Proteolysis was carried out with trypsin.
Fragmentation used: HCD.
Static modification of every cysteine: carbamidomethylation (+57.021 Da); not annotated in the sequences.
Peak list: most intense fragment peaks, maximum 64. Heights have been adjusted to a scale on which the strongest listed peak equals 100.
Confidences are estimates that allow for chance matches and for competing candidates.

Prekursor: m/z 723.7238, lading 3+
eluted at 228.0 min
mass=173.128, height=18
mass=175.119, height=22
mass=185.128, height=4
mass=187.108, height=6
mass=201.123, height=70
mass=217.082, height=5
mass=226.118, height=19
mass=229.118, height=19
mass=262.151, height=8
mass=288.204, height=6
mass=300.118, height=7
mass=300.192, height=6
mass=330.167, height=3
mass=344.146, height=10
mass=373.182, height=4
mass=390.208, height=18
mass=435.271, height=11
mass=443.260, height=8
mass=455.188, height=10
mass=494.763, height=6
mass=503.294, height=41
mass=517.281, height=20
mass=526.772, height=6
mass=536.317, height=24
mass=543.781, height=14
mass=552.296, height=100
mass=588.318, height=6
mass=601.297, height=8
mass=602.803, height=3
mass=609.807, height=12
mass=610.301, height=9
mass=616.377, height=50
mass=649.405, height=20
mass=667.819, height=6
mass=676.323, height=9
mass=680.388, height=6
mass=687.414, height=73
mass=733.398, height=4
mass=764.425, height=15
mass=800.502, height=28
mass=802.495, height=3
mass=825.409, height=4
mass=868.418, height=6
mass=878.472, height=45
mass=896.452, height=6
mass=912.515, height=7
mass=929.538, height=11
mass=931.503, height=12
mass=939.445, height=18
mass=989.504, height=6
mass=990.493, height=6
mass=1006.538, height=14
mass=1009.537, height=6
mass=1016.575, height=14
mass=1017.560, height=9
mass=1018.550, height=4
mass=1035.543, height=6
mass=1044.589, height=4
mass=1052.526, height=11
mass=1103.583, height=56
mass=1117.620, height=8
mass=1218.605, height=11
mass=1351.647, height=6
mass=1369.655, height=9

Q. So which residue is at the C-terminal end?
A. Arginine (R)

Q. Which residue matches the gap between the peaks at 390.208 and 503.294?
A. The peaks are 113.086 apart, matching leucine or isoleucine (L/I) with residue mass 113.084.

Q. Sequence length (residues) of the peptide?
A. Number of residues: 19.

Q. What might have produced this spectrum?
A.
  (+43.01)-SLETEHKALTSEIALLQSR (probable, 95%)

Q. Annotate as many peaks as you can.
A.
ion	m/z
y1	175.119
b2-H2O	226.118
y2	262.151
SEI internal	330.167
y3-NH3	373.182
y3	390.208
y4	503.294
b9++	526.772
y5	616.377
b12-H2O++	676.323
y6	687.414
y7	800.502
b7	868.418
y8-NH3	912.515
y8	929.538
b8	939.445
b18-NH3++	989.504
y9	1016.575
b9	1052.526
y10	1117.620
b12-H2O	1351.647
b12	1369.655

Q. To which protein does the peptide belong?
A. Dolichyl-diphosphooligosaccharide--protein glycosyltransferase subunit 1 (RPN1, P04843), residues 518 to 536.

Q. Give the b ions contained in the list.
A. b7, b8, b9 and b12.